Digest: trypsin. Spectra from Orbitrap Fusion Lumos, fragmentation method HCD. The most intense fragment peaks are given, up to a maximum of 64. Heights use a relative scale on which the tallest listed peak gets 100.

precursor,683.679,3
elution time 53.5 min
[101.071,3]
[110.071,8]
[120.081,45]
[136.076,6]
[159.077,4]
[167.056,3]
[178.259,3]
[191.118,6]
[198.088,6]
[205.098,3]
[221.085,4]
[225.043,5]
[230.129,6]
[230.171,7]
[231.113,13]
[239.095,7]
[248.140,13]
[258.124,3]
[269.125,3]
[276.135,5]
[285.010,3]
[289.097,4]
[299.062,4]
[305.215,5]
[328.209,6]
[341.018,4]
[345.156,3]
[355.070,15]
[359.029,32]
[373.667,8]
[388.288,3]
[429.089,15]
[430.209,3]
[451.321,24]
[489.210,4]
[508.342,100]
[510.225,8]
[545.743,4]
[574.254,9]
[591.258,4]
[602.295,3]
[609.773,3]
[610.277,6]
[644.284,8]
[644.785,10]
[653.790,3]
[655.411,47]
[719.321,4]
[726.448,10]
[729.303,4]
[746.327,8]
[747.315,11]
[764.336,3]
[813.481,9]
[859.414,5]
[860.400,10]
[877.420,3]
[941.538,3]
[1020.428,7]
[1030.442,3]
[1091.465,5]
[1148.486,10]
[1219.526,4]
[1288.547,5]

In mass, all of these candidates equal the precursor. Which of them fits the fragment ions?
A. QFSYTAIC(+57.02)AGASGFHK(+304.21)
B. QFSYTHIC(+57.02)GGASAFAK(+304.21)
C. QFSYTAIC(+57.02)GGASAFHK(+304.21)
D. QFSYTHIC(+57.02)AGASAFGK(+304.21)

Choice D (QFSYTHIC(+57.02)AGASAFGK(+304.21)). Matched ions (b and y): 2 for A, 4 for B, 2 for C and 10 for D.

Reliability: almost certain, 99%
Marked peaks: y2 = 508.342, y3 = 655.411, immonium F = 120.081, y1 = 451.321, a2 = 248.140, b6-NH3 = 747.315, b7-NH3 = 860.400, y4 = 726.448, b10-NH3 = 1148.486, b10-H2O(2+) = 574.254, y5 = 813.481, b8-H2O(2+) = 510.225, immonium H = 110.071, b6-H2O = 746.327, b6-H2O(2+) = 373.667, b8-NH3 = 1020.428, y3(2+) = 328.209, immonium Y = 136.076, tag ion = 305.215, b9-NH3 = 1091.465, b7-H2O = 859.414, b2 = 276.135, b9-H2O(2+) = 545.743, b11-NH3 = 1219.526, SYTH internal = 489.210, C(+57.02)AG internal = 289.097, AS internal = 159.077, y7 = 941.538, FG internal = 205.098, b11-H2O(2+) = 609.773, b7 = 877.420, a1 = 101.071, b3-H2O = 345.156, b6 = 764.336, b2-H2O = 258.124, b7-H2O(2+) = 430.209